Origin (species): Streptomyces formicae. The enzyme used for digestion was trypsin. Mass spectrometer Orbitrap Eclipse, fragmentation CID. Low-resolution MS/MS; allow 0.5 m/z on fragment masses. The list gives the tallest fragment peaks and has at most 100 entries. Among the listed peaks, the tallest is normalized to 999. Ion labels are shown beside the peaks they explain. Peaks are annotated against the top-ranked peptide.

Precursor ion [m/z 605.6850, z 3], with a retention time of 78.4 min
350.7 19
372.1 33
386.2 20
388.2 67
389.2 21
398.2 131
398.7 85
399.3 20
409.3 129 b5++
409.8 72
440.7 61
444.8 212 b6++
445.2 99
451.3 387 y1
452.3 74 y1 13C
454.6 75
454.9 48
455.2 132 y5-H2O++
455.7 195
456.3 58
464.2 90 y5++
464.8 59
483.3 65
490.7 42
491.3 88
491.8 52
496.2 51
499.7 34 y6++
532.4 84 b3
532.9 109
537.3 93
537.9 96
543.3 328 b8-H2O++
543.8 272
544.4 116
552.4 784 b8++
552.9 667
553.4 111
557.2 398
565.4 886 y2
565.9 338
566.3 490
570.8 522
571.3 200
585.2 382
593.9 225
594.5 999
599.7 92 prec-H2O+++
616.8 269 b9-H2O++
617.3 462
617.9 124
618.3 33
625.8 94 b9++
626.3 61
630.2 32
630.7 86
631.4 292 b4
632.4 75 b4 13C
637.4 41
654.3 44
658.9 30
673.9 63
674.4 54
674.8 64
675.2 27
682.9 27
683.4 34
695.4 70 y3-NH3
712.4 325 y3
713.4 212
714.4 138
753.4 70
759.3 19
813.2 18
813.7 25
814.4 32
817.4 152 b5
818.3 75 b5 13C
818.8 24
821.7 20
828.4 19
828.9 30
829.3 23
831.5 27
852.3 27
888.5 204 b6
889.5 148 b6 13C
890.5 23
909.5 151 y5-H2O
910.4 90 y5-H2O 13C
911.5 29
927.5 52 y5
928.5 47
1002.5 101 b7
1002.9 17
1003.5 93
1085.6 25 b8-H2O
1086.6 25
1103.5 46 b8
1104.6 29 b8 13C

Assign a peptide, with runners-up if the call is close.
{"[TMTpro]-AGVVWANTFNK[TMTpro]": 0.99}

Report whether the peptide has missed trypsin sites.
None.

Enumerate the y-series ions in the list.
y1, y2, y3, y5 and y6.